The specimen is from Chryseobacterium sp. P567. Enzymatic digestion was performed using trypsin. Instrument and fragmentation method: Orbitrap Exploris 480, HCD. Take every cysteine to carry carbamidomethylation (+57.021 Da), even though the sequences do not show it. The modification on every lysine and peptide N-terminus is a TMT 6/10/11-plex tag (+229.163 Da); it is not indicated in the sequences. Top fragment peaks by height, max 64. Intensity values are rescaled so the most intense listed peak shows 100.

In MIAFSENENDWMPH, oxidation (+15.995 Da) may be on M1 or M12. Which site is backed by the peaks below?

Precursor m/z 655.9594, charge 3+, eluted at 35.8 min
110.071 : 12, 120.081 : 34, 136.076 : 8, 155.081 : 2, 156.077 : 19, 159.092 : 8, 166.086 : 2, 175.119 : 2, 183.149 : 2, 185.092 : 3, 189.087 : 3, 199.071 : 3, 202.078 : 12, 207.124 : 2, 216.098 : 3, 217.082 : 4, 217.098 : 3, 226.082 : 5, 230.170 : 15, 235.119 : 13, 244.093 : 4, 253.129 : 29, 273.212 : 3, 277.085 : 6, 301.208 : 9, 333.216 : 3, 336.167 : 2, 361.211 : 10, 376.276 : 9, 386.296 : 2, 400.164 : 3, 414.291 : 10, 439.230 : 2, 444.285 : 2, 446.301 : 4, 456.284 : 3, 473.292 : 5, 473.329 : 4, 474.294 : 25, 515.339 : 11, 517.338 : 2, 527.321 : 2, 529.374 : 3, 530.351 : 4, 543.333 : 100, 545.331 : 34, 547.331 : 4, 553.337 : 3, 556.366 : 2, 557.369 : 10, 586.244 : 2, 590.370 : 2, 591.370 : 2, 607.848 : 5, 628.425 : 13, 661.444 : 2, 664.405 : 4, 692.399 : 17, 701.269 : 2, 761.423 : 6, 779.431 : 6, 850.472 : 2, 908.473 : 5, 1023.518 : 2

Looking at b2 at 474.294, b3 at 545.331 and b4 at 692.399, the match is with M12, not with M1. The peptide is MIAFSENENDWM[+15.9949]PH, with the modification on M12.

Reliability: 0.99
Ion assignments:
* 110.07 = imm(H)
* 120.08 = imm(F)
* 156.08 = y1
* 159.09 = imm(W)
* 189.09 = int. SE-CO
* 199.07 = int. SE-H2O
* 216.10 = int. EN-CO
* 217.08 = int. SE
* 226.08 = int. EN-H2O
* 230.17 = tag ion
* 235.12 = y2-H2O
* 244.09 = int. EN
* 253.13 = y2
* 333.22 = a1
* 336.17 = y3-CH4SO
* 361.21 = b1
* 400.16 = y3
* 446.30 = a2
* 456.28 = b2-H2O
* 474.29 = b2
* 517.34 = a3
* 527.32 = b3-H2O
* 545.33 = b3
* 586.24 = y4
* 664.41 = a4
* 692.40 = b4
* 701.27 = y5
* 761.42 = b5-H2O
* 779.43 = b5
* 908.47 = b6